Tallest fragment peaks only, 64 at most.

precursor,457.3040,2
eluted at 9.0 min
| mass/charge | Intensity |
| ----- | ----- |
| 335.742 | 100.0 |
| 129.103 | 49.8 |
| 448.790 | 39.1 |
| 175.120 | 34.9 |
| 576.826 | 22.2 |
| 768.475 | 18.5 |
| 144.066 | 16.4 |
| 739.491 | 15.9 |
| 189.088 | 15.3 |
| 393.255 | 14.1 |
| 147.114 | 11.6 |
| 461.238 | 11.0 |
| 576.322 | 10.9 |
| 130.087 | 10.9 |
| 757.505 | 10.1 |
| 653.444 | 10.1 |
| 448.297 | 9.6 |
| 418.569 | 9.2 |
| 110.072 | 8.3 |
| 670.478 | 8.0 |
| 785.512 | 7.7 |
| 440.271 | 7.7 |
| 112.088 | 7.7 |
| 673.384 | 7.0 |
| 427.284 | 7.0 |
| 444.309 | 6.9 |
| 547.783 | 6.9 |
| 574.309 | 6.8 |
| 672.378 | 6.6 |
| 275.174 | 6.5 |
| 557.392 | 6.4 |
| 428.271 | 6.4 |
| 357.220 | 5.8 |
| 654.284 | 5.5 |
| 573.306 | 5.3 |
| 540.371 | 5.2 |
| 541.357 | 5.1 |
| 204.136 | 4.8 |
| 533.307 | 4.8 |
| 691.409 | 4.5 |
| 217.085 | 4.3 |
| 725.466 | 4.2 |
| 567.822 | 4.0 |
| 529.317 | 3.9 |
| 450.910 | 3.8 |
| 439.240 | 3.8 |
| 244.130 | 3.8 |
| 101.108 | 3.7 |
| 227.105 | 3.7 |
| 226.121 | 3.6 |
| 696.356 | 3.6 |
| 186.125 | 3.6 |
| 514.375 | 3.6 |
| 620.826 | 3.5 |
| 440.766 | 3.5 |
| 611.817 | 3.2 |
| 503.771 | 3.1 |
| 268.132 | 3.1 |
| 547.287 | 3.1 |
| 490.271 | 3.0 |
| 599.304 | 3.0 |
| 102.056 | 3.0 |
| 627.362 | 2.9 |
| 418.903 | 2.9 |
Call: KDLLLRR (secure)
PTMs: none | Chemical formula: C40H76N14O10 | Precursor error: +7.2 ppm | Stretches of unproven order: L5-R6
Peak annotations: 335.742 (y5++), 448.790 (parent-NH3++), 175.120 (y1), 768.475 (y6-NH3), 739.491 (b6), 393.255 (y6++), 653.444 (y5-NH3), 448.297 (parent-H2O++), 670.478 (y5), 785.512 (y6), 112.088 (Imm-R-NH3), 427.284 (y3-NH3), 444.309 (y3), 557.392 (y4), 357.220 (b3), 540.371 (y4-NH3), 244.130 (b2), 101.108 (a1), 227.105 (b2-NH3), 226.121 (b2-H2O)

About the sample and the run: The sample was taken from Acididesulfobacillus acetoxydans. enzyme=trypsin. Setup: Orbitrap Exploris 480, HCD.